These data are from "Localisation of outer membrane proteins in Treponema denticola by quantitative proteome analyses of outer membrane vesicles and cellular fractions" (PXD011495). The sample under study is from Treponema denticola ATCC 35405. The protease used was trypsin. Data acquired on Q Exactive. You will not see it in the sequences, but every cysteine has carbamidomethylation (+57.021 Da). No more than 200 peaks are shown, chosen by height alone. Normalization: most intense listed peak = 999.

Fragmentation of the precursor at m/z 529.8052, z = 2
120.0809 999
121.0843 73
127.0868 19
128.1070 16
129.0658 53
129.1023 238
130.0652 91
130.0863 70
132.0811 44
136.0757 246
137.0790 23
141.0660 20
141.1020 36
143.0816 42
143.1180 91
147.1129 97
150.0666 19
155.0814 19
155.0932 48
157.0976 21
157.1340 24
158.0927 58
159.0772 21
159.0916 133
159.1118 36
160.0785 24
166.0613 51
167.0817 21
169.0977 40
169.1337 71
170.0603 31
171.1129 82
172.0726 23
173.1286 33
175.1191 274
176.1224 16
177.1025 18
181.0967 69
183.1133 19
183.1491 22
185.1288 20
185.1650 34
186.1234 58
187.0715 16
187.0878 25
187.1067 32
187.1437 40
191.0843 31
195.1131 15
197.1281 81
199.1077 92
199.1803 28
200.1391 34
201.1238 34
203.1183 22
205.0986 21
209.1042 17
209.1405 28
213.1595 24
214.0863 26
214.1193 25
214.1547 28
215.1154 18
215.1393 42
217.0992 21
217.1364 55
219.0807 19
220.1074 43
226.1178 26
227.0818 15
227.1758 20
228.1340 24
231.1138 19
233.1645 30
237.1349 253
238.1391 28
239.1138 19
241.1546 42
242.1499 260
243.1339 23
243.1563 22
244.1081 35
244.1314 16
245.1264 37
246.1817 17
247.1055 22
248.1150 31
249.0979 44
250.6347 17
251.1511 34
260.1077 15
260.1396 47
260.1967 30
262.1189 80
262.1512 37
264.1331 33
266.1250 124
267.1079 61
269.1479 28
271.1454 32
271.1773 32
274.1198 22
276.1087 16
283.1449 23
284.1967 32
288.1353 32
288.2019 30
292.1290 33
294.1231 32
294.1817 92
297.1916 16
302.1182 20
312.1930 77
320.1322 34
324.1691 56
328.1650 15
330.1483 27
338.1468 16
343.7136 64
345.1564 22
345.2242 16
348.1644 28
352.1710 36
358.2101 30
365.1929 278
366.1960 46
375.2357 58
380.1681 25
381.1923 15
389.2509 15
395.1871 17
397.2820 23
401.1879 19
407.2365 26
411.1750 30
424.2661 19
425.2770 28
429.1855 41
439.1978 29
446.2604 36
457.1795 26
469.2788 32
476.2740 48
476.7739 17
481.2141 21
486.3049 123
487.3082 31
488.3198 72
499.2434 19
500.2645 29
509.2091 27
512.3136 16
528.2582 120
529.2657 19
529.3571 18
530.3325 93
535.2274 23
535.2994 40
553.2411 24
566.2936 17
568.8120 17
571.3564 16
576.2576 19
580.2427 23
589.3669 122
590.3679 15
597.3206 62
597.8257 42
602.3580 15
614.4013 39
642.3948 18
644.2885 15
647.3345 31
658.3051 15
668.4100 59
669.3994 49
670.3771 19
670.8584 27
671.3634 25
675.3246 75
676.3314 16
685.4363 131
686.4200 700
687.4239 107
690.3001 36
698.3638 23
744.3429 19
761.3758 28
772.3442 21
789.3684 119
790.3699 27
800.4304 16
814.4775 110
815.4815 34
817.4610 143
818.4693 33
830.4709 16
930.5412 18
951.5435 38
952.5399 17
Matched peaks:
175.1191  y1+ +R
262.1512  y2+ +S
375.2357  y3+ +L
488.3198  y4+ +I
589.3669  y5+ +T
686.4200  y6+ +P
343.7136  y6++
817.4610  y7+ +M
930.5412  y8+ +I
129.0658  b2+ +GA
242.1499  b3+ +I
158.0927  y1-NH3+
245.1264  y2-NH3+
358.2101  y3-NH3+
571.3564  y5-H2O+
668.4100  y6-H2O+
669.3994  y6-NH3+
800.4304  y7-NH3+
214.1547  a3+
294.1817  int. PTI-H2O
312.1930  int. PTI
330.1483  int. MPT
425.2770  int. PTIL
176.1224  y1+ 13C
590.3679  y5+ 13C
687.4239  y6+ 13C
818.4693  y7+ 13C
First choice: GAIMPTILSR (prob. 99%)
Mods: none | Monoisotopic mass: 1057.5954 Da | Precursor error: +0.4 ppm | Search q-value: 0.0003 | Order not fixed by the main ion series: G1-A2